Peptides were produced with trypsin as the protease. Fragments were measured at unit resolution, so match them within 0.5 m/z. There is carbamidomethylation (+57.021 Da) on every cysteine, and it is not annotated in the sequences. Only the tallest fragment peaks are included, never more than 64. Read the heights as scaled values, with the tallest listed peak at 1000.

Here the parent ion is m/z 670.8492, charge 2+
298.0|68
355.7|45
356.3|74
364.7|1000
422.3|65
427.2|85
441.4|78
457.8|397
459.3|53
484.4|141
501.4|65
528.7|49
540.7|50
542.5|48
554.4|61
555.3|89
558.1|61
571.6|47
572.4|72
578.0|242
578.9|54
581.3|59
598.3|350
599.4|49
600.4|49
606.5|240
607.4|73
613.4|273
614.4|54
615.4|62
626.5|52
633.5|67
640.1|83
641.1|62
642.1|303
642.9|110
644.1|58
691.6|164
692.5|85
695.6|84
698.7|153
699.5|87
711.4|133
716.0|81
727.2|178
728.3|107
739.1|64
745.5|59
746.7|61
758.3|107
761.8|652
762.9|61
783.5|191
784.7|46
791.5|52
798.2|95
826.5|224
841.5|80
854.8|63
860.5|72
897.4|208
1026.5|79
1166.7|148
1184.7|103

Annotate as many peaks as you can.
422.3 is y8++ | 457.8 is y9++ +A | 427.2 is b4 | 555.3 is b6 +AG | 1166.7 is b12 | 826.5 is y8-NH3 | 897.4 is y9-NH3 | 642.1 is y5 or b7

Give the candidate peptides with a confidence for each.
LAELAGSGKHDSR
ID confidence: almost certain
Other possibilities: none close

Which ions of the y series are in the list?
y8 and y9.

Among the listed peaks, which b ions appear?
b4, b6 and b12.

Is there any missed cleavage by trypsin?
Yes, 1: after K9.

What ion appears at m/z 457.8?
Ion: y9++. m/z: 457.8. Corresponds to the last 9 residues (AGSGKHDSR), charge 2+.